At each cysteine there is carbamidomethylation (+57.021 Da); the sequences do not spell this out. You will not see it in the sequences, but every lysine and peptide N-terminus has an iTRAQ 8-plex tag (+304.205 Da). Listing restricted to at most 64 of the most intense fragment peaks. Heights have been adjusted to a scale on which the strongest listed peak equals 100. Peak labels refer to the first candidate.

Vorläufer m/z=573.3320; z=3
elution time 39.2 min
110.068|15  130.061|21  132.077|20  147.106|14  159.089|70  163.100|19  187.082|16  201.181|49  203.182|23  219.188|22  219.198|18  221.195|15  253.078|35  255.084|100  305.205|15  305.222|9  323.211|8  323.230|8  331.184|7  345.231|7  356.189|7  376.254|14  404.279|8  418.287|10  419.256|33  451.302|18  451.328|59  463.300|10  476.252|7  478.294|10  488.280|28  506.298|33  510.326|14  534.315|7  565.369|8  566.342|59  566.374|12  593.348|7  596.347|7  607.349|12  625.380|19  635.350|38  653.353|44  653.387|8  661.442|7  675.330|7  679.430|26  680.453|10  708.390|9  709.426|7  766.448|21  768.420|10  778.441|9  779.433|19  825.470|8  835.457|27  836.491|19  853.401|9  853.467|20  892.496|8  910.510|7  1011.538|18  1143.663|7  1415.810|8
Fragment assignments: 566.342: y2, 679.430: y3, 419.256: b1, 653.353: b3, 766.448: b4, 853.467: b5, 488.280: b2-H2O, 635.350: b3-H2O, 835.457: b5-H2O, 478.294: a2, 825.470: a5, 159.089: immonium W
Match: NSFISWIDK - 99%
PTMs: only the fixed ones | Elemental formula: C66[13C]14H124N18[15N]2O21 | Backbone bonds with an ion: 6 of 8 | Precursor neutral mass: 1716.974 Da | Stretches of unproven order: S2-F3, D8-K9

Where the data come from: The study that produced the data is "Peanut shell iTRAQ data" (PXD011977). This sample is of Arachis hypogaea origin. Sample details: run type: fraction series; material: shell; extract: high-pH reversed-phase peptide fraction; itraq channels: mixed treatment conditions. Protein cleavage by trypsin. Instrument | TripleTOF 5600.